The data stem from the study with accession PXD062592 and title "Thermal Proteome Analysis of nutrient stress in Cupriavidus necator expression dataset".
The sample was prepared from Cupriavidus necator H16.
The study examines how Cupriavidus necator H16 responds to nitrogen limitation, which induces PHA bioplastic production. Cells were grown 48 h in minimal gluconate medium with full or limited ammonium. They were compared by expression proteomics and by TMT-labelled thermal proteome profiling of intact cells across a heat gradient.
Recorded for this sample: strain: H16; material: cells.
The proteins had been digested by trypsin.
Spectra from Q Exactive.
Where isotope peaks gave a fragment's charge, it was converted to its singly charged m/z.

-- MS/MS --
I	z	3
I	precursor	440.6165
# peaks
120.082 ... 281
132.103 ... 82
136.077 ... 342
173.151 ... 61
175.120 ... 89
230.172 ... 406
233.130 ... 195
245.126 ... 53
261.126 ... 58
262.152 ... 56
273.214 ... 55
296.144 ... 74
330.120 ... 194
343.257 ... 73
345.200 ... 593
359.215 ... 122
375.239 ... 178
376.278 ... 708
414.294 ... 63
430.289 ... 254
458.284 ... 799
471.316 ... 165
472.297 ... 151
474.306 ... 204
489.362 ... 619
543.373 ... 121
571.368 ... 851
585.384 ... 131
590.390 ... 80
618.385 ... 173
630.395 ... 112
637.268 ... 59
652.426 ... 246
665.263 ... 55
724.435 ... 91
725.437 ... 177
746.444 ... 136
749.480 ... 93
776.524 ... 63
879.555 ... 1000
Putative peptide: (tmt)-DLLPYLK(tmt)
Confidence in the match: about even, 50%
Close rivals: (tmt)-DLLPYIK(tmt) - about even, 50%
Annotation, assuming the first: 136.08 (Y immonium), 230.17 (intact tag), 233.13 (PY-CO internal), 261.13 (PY internal), 345.20 (b1), 376.28 (y1), 430.29 (a2), 458.28 (b2), 489.36 (y2), 543.37 (a3), 571.37 (b3), 652.43 (y3), 749.48 (y4)